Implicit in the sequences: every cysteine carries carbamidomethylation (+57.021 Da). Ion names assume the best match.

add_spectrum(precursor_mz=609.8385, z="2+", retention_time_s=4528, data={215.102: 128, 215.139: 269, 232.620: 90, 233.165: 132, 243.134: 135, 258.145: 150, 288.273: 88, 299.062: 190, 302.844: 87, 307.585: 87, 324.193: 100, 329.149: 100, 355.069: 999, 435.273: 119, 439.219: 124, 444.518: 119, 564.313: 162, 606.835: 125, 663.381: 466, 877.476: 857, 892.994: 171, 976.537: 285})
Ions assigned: 215.10 = int(VD), 215.14 = a2, 243.13 = b2, 324.19 = b3-H2O, 435.27 = y3, 439.22 = b4-H2O, 564.31 = y4, 663.38 = y5, 877.48 = y7, 976.54 = y8
Plausible peptides:
- ELVDVVEFLR (very strong)
Modified residues: none | Formula: C56H91N13O17 | Calculated monoisotopic mass: 1217.6656 Da | Share of listed intensity explained: 53% | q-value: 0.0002

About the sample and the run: organism=Schistosoma mansoni. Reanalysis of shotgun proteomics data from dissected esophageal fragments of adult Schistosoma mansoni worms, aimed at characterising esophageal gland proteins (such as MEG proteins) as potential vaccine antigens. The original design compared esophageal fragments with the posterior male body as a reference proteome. Sample details: material: esophageal fragment of adult worm; time: adult, 45 days after mouse infection. For digestion, trypsin was used. MS used: Q Exactive HF.